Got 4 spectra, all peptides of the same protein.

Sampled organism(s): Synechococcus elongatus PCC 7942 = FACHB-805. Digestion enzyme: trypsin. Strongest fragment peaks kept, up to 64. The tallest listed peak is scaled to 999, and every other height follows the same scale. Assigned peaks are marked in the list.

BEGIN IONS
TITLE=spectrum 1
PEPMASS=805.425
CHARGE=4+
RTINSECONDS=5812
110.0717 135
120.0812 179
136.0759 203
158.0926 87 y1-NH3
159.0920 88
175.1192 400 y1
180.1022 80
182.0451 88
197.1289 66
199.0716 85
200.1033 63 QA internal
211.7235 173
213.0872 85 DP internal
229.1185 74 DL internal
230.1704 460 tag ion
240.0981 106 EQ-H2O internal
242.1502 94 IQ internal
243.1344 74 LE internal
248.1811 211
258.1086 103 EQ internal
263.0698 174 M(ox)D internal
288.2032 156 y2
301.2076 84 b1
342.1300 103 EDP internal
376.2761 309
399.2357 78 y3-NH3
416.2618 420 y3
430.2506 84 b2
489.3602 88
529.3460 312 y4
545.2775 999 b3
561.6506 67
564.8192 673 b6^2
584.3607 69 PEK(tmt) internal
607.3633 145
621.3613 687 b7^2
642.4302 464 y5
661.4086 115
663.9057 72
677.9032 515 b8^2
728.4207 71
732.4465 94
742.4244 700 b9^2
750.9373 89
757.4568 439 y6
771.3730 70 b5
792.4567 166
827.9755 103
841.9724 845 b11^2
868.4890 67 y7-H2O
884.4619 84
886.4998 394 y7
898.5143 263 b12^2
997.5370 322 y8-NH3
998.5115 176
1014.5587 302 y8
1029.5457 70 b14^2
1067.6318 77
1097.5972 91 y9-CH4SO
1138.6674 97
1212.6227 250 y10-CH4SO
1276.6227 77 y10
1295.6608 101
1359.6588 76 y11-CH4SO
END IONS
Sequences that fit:
1. (tmt)-AEDPEK(tmt)ILEQALM(ox)DM(ox)QEDLIQLR - 0.99

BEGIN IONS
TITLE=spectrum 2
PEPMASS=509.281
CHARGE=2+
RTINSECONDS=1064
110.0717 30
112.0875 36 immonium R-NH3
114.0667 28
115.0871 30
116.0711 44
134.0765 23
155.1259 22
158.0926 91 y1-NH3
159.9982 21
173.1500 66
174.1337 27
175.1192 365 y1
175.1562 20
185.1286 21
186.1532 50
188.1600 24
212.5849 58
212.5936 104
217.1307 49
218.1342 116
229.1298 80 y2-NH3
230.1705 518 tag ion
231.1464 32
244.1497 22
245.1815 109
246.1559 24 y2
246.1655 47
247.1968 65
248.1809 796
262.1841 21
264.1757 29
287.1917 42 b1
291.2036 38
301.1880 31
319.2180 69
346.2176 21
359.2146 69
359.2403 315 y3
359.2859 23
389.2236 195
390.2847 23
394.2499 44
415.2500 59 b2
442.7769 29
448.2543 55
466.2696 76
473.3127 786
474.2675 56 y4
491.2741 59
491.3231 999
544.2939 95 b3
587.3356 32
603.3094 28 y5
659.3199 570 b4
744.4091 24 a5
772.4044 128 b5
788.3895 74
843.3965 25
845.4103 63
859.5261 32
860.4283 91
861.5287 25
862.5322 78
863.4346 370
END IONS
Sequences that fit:
1. (tmt)-GQEDLAR - 0.99

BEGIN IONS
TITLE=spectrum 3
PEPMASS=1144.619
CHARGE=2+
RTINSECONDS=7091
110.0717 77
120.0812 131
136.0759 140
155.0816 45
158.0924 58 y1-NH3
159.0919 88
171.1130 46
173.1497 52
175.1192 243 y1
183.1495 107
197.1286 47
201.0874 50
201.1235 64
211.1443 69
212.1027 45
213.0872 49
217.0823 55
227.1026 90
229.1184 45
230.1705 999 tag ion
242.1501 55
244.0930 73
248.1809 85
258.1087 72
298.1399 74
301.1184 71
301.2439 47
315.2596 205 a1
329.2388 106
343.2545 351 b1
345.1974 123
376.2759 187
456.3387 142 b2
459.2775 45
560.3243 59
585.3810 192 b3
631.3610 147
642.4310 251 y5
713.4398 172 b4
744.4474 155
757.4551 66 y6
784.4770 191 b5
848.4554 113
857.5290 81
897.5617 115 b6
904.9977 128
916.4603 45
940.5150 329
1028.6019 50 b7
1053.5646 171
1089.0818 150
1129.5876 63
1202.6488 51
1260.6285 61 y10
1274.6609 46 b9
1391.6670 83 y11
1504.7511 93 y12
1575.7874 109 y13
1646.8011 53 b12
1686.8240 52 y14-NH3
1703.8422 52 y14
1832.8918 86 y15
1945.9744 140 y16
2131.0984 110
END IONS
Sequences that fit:
1. (tmt)-ILEQALMDMQEDLIQLR - 0.98

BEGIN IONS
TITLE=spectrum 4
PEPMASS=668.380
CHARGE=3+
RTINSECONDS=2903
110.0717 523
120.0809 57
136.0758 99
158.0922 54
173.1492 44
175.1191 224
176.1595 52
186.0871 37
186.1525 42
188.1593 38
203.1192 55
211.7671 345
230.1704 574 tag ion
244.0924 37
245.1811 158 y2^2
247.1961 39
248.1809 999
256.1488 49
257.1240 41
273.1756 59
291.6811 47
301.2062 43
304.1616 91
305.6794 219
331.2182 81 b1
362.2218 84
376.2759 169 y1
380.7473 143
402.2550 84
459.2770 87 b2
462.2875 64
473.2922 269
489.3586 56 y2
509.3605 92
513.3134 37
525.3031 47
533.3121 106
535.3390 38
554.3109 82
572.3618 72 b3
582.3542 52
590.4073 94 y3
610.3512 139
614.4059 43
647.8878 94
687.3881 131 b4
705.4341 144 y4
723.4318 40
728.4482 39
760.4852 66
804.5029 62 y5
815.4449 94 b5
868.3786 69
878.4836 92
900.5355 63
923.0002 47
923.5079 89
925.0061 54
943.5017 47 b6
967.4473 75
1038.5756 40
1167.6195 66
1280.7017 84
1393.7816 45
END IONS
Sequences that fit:
1. (tmt)-TQLDQQAGQVDTLK(tmt) - 0.99

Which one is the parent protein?
Membrane-associated 30 kD protein-like (Synpcc7942_0794, Q31Q43).

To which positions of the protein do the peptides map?
AEDPEKILEQALMDMQEDLIQLR (22-44), ILEQALMDMQEDLIQLR (28-44), GQEDLAR (82-88), TQLDQQAGQVDTLK (106-119).

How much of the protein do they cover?
44 of 257 amino acid residues (17%).